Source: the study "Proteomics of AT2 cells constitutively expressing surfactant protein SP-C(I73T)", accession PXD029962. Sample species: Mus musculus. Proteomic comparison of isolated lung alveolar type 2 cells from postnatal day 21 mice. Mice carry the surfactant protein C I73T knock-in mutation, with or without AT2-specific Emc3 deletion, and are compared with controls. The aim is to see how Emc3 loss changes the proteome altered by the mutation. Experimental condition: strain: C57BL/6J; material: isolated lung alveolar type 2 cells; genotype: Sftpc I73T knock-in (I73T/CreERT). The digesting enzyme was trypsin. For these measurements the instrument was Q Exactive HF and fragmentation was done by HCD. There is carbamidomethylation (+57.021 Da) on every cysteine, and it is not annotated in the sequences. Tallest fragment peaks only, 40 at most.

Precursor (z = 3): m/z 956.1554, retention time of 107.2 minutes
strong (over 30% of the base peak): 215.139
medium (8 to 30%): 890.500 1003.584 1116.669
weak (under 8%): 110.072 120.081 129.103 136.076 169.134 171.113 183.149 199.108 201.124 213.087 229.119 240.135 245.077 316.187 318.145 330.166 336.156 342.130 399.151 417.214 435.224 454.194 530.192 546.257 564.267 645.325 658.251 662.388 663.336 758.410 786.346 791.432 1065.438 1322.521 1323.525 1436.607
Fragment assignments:
120.081	imm F
136.076	imm Y
171.113	int(TP-CO)
199.108	int(TP)
201.124	int(TV)
213.087	int(PD)
215.139	y2+
229.119	int(VE)
245.077	int(DE)
316.187	y3+
318.145	int(SFT-H2O)
330.166	int(TVE)
336.156	int(SFT)
342.130	int(PDE)
399.151	int(PDEG)
435.224	int(VSFT)
530.192	int(PDEGM)
658.251	int(PDEGMQ)
662.388	b6+
791.432	b7+
890.500	b8+
1003.584	b9+
1116.669	b10+
Putative peptide: KVSFTVEVLLPDEGMQKYDEELTPV 0.90
PTMs: none; Molecular formula: C129H204N28O43S; Calculated mass: 2865.4358 Da; Mass error: +3.0 ppm; Explained intensity: 78%; Cleavages seen: 7 of 24; Residues the ladder does not order: K1-V6, P11-L22, P24-V25